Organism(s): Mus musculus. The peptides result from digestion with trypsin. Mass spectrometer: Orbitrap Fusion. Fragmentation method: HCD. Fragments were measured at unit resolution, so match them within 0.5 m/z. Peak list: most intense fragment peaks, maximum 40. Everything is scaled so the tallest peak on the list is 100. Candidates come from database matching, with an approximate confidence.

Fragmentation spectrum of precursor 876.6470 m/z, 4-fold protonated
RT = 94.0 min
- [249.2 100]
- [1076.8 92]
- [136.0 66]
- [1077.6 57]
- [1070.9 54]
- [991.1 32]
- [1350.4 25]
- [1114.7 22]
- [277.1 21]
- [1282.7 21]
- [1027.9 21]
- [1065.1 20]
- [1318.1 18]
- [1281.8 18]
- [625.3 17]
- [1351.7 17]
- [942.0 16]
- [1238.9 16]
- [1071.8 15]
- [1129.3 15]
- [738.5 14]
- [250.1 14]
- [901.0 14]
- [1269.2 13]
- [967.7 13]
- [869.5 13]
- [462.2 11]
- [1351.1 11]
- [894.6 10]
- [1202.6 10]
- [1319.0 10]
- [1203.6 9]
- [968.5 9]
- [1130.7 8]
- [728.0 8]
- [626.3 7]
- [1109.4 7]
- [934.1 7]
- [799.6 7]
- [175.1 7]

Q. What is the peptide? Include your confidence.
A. YIEQATVHSSMNEMLEEGHDYAVMLYTWR
Confidence: 99%

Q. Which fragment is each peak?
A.
- imm(Y), 136.0
- y1, 175.1
- a2, 249.2
- b2, 277.1
- y3, 462.2
- y4, 625.3
- y4 M+1, 626.3
- y11 2+, 728.0
- y5, 738.5
- y6, 869.5
- y15 2+, 942.0
- y25 3+, 991.1
- y27 3+, 1076.8
- y18 2+, 1129.3
- y9, 1202.6
- y9 M+1, 1203.6
- y21 2+, 1281.8
- b23 2+, 1318.1
- y22 2+, 1350.4

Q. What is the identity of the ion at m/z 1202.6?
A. The signal at m/z 1202.6 is annotated y9: the last 9 residues (YAVMLYTWR), charge 1+.

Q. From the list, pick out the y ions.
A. y1, y3, y4, y5, y6, y9, y11, y15, y18, y21, y22, y25 and y27.

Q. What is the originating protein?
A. Cytoplasmic FMR1-interacting protein 2 (Cyfip2, Q5SQX6), residues 59 to 87.